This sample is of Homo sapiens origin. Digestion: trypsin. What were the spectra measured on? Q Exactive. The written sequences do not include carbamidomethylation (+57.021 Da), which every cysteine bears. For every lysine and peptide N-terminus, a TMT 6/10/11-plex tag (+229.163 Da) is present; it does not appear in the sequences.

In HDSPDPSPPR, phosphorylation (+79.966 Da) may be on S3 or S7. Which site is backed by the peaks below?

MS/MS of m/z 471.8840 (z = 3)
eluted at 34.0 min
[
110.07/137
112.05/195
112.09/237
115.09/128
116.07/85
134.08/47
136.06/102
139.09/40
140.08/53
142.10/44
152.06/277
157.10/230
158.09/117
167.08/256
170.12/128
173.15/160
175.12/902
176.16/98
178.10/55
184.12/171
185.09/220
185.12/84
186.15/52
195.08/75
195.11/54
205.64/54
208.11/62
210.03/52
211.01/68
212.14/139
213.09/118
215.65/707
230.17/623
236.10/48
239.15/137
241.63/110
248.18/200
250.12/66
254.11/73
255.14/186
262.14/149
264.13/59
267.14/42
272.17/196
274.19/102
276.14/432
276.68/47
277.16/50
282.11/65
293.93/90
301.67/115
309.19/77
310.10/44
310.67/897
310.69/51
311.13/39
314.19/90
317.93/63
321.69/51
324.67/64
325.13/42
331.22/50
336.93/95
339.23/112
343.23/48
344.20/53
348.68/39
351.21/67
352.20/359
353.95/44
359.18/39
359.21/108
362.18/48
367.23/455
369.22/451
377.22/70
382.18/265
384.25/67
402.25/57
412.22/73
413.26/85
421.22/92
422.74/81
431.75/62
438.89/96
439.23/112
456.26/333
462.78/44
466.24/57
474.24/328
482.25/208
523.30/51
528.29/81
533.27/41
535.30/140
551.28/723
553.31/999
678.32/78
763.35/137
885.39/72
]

The site turns out to be S3: HDS(+79.97)PDPSPPR. The assignment to S3 agrees with y5++ at 277.16, y4 at 456.26 and y5 at 553.31, while the assignment to S7 does not.

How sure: 0.99
Ions assigned: 553.31 is y5; 175.12 is y1; 551.28 is b3-H3PO4; 230.17 is intact tag; 367.23 is b1; 369.22 is y3; 276.14 is b3-H3PO4++; 352.20 is y3-NH3; 456.26 is y4; 382.18 is b5-H3PO4++; 167.08 is int(PS-H2O); 112.09 is immonium R-NH3; 157.10 is int(PS-CO); 185.09 is int(PS); 482.25 is b2; 272.17 is y2; 255.14 is y2-NH3; 184.12 is b1++; 535.30 is y5-H2O; 110.07 is immonium H; 763.35 is b5-H3PO4; 213.09 is int(PD); 158.09 is y1-NH3; 439.23 is p-H3PO4+++; 339.23 is a1; 241.63 is b2++; 185.12 is y3++; 351.21 is y3-H2O; 324.67 is b4-H3PO4++; 195.11 is int(PP); 277.16 is y5++; 325.13 is b3++